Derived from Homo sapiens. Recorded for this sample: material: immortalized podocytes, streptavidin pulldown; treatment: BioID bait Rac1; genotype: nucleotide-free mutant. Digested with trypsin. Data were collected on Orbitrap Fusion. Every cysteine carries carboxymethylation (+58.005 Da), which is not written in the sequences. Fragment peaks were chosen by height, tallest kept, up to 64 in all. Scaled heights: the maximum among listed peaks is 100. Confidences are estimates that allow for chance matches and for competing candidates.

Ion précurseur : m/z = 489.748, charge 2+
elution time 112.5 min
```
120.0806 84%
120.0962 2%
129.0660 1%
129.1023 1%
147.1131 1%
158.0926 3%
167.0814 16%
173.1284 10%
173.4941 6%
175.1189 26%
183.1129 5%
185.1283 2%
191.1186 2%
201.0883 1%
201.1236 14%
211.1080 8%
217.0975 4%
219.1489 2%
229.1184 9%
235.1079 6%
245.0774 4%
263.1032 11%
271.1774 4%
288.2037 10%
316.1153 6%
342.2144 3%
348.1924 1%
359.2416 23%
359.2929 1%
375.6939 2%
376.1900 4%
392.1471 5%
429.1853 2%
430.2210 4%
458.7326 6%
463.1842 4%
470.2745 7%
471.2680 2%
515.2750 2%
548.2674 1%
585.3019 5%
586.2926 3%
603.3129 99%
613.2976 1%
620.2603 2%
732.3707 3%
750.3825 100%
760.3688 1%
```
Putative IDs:
  (+27.99)-TVFDEAIR (0.85)
PTMs: formylation on the N-terminus; Elemental formula: C43H67N11O15; Intensity explained: 86%; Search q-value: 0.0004; Precursor neutral mass: 977.481 Da
Peak labels: 120.0806 = Imm-F, 158.0926 = y(1)-NH3, 175.1189 = y(1), 185.1283 = internal-AI, 201.0883 = internal-EA, 201.1236 = a(2), 211.1080 = b(2)-H2O, 229.1184 = b(2), 235.1079 = internal-FD-CO, 245.0774 = internal-DE, 263.1032 = internal-FD, 271.1774 = y(2)-NH3, 288.2037 = y(2), 316.1153 = internal-DEA, 342.2144 = y(3)-NH3, 348.1924 = a(3), 359.2416 = y(3), 375.6939 = y(6)++, 376.1900 = b(3), 392.1471 = internal-FDE, 463.1842 = internal-FDEA, 470.2745 = y(4)-H2O, 585.3019 = y(5)-H2O, 586.2926 = y(5)-NH3, 603.3129 = y(5), 620.2603 = b(5), 732.3707 = y(6)-H2O, 750.3825 = y(6)